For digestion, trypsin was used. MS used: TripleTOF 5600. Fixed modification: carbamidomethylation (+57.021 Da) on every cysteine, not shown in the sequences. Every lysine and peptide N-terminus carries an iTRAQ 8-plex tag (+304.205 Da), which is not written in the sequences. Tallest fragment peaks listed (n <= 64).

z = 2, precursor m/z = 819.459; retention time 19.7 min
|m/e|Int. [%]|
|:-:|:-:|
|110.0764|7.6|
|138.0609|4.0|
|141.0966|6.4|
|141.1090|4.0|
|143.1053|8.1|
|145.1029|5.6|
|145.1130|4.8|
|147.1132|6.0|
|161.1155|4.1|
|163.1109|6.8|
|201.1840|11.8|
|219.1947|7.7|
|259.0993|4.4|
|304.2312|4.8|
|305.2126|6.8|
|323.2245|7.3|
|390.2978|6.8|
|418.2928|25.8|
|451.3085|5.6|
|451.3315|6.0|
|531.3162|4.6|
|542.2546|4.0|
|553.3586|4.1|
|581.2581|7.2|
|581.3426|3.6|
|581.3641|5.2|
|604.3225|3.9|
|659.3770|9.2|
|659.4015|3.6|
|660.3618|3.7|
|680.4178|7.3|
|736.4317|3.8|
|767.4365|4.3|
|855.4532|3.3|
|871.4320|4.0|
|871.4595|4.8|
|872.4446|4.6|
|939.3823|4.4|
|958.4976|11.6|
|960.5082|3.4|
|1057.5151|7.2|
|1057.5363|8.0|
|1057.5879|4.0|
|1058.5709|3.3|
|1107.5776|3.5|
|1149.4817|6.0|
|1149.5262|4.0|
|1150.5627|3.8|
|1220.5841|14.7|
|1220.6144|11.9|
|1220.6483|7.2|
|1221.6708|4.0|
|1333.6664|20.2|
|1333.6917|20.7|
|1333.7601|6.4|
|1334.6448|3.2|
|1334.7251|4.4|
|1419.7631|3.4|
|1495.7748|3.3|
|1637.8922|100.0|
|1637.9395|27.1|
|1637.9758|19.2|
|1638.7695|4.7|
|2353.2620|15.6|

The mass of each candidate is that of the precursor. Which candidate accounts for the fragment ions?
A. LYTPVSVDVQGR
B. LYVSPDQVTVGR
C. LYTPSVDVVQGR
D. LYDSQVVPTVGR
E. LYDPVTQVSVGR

B. Match counts for b and y ions: 3 for A, 9 for B, 3 for C, 3 for D and 3 for E.

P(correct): 99%
Fragment assignments:
  531.32 y5
  659.38 y6
  871.46 y8
  958.50 y9
  1057.54 y10
  1220.61 y11
  418.29 b1
  581.36 b2
  680.42 b3
  1107.58 b7
  390.30 a1
  553.36 a2
  1637.89 precursor